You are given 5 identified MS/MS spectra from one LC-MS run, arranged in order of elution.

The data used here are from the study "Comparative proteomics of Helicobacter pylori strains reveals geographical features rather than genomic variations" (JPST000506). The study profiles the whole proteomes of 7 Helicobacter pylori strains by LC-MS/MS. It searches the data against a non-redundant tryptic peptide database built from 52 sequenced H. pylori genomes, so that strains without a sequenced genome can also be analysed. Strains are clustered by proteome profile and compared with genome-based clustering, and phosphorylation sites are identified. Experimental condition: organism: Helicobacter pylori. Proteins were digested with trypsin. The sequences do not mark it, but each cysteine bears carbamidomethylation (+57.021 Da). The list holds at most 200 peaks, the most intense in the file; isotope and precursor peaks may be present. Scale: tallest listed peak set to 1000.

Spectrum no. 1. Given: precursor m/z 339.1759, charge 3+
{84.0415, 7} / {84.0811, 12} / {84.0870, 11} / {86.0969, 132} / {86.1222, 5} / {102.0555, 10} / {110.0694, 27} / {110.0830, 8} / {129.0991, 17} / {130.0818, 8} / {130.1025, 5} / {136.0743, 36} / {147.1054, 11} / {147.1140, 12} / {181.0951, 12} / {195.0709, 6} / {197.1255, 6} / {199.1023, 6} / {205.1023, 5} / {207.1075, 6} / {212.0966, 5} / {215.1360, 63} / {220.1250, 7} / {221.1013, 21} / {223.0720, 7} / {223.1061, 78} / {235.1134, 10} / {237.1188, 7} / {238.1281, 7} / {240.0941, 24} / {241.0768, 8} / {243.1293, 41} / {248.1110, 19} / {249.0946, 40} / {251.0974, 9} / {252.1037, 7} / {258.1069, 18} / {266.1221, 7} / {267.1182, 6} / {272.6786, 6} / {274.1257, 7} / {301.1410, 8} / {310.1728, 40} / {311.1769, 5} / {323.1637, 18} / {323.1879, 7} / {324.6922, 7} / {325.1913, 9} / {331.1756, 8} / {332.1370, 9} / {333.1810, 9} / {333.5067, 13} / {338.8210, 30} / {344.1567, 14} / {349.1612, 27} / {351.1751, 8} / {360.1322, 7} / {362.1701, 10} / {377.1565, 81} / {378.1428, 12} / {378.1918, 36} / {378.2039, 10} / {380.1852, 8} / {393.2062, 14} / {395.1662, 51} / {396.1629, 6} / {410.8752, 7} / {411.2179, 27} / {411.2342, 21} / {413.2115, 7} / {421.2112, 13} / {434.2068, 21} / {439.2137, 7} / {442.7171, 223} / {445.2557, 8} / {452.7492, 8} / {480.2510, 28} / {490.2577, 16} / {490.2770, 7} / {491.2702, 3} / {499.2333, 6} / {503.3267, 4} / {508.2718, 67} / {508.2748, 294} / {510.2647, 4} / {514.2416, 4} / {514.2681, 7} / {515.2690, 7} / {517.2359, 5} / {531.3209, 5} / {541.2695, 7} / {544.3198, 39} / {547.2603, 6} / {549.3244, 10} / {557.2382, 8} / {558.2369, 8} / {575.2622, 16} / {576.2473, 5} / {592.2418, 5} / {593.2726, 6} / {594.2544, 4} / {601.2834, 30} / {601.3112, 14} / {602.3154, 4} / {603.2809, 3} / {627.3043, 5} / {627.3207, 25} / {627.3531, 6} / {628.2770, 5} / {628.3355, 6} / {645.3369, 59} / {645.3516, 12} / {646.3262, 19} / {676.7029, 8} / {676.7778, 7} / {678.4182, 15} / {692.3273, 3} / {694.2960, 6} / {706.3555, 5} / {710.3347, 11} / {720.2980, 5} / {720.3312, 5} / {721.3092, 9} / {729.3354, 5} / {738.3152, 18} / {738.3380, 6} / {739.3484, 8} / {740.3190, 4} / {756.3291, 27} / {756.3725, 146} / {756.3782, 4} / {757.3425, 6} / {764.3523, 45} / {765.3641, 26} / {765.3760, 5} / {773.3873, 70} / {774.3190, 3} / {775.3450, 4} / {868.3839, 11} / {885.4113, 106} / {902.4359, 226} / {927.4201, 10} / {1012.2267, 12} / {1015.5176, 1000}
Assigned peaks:
147.11  y1
310.17  y2
411.22  y3
508.27  y4
645.34  y5
323.16  y5++
773.39  y6
902.44  y7
243.13  b2
706.36  b6
393.21  y3-H2O
490.26  y4-H2O
627.32  y5-H2O
756.37  y6-NH3
378.19  y6-H2O++
885.41  y7-NH3
442.72  y7-H2O++
215.14  a2
333.51  parent-NH3+++
1015.52  parent
238.13  int QH-CO
240.09  int EQ-H2O
258.11  int EQ
266.12  int QH
344.16  int PTY-H2O
362.17  int PTY
377.16  int EQH-H2O
395.17  int EQH
84.08  immonium K-NH3
86.10  immonium L/I
102.06  immonium E
110.07  immonium H
136.07  immonium Y
311.18  y2 isotope
Possible peptides:
1) IEQHPTYK 0.99
Molecular formula: C46H70N12O14 | Error: -7.4 ppm | Precursor neutral mass: 1014.506 Da

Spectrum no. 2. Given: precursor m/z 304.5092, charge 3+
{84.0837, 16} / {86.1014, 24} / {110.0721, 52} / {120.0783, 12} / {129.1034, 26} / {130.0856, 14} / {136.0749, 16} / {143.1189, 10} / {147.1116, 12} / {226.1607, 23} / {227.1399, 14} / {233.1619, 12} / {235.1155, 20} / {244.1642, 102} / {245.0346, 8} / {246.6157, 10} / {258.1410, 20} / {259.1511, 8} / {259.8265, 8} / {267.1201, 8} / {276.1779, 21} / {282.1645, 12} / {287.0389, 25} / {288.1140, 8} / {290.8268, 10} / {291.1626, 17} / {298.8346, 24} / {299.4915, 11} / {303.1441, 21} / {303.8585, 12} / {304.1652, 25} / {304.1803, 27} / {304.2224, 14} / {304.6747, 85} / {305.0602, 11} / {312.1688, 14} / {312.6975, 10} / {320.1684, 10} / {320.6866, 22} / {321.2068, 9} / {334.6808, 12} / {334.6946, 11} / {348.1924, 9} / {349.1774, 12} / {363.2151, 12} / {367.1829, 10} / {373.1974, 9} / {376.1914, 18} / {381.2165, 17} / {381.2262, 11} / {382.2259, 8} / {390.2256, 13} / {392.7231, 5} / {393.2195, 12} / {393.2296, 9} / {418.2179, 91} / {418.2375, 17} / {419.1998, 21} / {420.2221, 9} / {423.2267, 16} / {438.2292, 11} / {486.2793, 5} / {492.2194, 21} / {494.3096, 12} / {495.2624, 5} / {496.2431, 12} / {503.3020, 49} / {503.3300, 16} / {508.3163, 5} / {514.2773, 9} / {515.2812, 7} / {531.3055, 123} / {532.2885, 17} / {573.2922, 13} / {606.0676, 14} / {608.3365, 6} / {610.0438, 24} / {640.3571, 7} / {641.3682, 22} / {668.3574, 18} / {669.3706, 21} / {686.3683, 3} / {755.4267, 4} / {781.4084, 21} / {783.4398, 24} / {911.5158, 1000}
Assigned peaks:
147.11  y1
244.16  y2
381.23  y3
494.31  y4
608.34  y5
755.43  y6
418.22  b3
531.31  b4
668.36  b5
334.68  b5++
130.09  y1-NH3
227.14  y2-NH3
363.22  y3-H2O
514.28  b4-NH3
276.18  a2
390.23  a3
298.83  parent-NH3+++
911.52  parent
110.07  immonium H
120.08  immonium F
Possible peptides:
1) RFNLHPK 0.95
Molecular formula: C42H66N14O9 | Error: -8.7 ppm | Protein match: Protein-L-isoaspartate O-methyltransferase (pcm, P56133) | Precursor neutral mass: 910.506 Da

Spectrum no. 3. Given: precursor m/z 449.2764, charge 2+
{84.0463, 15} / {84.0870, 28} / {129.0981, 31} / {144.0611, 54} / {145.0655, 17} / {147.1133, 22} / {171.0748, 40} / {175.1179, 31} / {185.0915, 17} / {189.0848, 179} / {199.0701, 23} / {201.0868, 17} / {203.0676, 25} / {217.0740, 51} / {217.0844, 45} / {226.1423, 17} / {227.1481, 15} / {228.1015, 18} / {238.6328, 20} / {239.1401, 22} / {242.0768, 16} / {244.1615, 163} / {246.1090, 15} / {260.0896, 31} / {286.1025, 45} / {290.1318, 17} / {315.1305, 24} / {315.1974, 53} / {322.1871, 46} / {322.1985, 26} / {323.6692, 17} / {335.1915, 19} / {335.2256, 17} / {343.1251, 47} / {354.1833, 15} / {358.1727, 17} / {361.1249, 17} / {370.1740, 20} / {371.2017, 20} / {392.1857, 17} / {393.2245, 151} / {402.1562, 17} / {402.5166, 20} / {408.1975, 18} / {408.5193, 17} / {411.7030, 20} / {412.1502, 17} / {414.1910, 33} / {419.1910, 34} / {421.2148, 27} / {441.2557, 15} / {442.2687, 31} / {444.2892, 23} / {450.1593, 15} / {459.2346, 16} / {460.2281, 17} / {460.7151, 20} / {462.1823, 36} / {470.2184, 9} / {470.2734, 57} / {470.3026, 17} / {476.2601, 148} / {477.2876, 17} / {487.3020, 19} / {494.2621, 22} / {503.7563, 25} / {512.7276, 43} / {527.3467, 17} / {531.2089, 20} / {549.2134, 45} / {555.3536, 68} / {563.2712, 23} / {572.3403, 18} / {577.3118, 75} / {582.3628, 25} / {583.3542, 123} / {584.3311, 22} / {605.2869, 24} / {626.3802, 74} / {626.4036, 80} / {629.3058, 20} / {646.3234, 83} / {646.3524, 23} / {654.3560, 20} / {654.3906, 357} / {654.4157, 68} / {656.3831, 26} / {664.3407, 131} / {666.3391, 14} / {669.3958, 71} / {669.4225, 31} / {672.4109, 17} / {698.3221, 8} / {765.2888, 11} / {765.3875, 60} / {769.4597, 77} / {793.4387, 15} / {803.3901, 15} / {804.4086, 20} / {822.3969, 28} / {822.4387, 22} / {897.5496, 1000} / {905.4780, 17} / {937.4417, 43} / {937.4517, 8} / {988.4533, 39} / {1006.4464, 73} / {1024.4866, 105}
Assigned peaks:
147.11  y1
244.16  y2
315.20  y3
527.35  y5
371.20  b3
470.27  b4
583.35  b5
654.39  b6
354.18  b3-NH3
897.55  parent
Possible peptides:
1) VRDVIAPK 0.95
Molecular formula: C40H72N12O11 | Error: -6.8 ppm | Precursor neutral mass: 896.538 Da

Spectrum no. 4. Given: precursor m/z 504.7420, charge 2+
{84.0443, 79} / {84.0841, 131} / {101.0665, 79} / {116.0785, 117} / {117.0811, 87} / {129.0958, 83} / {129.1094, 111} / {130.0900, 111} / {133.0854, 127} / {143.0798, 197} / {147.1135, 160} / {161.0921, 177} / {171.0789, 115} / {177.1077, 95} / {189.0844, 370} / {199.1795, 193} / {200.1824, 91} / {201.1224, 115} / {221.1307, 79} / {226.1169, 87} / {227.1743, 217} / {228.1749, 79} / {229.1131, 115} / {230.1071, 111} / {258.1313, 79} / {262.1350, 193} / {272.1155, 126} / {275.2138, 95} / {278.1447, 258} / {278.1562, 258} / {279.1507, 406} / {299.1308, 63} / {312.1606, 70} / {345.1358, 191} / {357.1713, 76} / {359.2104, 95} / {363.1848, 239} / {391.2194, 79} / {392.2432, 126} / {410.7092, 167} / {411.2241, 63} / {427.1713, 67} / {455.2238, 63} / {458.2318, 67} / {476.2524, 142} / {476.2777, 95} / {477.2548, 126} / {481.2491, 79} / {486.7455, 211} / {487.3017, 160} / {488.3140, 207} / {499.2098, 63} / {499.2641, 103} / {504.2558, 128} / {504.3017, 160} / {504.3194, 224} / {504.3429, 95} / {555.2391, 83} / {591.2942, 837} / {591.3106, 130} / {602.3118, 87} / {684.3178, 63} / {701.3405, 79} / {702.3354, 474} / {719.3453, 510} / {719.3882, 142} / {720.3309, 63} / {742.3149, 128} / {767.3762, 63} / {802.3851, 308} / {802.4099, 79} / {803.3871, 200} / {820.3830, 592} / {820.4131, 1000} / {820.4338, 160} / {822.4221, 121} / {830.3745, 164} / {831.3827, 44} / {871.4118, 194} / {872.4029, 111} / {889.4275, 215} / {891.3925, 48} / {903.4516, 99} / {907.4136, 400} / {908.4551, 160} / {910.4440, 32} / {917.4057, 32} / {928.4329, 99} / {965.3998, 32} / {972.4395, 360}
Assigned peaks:
147.11  y1
262.14  y2
363.18  y3
476.28  y4
591.29  y5
719.35  y6
820.41  y7
410.71  y7++
907.41  y8
189.08  b2
701.34  y6-H2O
702.34  y6-NH3
802.39  y7-H2O
889.43  y8-H2O
171.08  b2-H2O
161.09  a2
345.14  int TQD
357.17  int QDL
84.04  immonium Q-NH3
803.39  y7-H2O isotope
Possible peptides:
1) TSTQDLTDK 0.99
Molecular formula: C40H69N11O19 | Error: -7.6 ppm | Precursor neutral mass: 1007.469 Da

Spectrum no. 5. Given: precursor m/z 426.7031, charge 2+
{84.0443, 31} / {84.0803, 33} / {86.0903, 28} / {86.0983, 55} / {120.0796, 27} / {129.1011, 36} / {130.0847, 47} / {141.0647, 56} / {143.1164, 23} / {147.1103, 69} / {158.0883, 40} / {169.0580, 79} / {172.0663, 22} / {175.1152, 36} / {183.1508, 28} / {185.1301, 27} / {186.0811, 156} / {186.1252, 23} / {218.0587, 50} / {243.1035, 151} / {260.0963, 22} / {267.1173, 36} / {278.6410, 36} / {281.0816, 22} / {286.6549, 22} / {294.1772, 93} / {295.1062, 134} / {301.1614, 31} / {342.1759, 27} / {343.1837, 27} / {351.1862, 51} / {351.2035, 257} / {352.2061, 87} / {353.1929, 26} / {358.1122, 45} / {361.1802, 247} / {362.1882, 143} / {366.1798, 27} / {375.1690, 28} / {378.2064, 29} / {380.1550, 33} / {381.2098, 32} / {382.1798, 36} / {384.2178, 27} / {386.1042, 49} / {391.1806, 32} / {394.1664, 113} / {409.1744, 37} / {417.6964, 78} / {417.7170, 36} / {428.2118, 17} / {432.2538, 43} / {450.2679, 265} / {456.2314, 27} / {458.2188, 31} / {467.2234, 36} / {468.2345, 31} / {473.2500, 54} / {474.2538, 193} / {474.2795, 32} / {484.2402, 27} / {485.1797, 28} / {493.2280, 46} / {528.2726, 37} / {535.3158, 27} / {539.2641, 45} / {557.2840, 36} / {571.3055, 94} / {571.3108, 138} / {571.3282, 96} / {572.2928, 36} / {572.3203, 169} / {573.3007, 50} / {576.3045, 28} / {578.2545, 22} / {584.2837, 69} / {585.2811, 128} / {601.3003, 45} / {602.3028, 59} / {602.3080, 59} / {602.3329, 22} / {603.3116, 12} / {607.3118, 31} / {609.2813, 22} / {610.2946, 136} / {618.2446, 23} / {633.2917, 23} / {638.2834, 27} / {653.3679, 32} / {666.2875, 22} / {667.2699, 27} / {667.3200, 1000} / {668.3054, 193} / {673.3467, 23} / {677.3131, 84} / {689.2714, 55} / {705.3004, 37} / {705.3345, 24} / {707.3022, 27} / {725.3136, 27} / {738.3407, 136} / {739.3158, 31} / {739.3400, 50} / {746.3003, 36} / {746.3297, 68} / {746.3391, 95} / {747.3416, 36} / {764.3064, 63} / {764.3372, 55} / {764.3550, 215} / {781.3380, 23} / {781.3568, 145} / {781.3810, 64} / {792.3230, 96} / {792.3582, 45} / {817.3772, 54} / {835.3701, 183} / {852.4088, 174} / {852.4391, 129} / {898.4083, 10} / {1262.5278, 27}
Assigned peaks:
147.11  y1
294.18  y2
351.20  y3
450.27  y4
610.29  y5
667.32  y6
781.36  y7
391.18  y7++
243.10  b3
129.10  y1-H2O
130.08  y1-NH3
432.25  y4-H2O
764.34  y7-NH3
169.06  b2-NH3
386.10  b4-NH3
485.18  b5-NH3
689.27  b7-NH3
158.09  a2
417.70  parent-H2O++
84.08  immonium K-NH3
120.08  immonium F
352.21  y3 isotope
Possible peptides:
1) ANGCVGFK 0.99
Molecular formula: C36H57N11O11S | Error: -5.1 ppm | Precursor neutral mass: 851.392 Da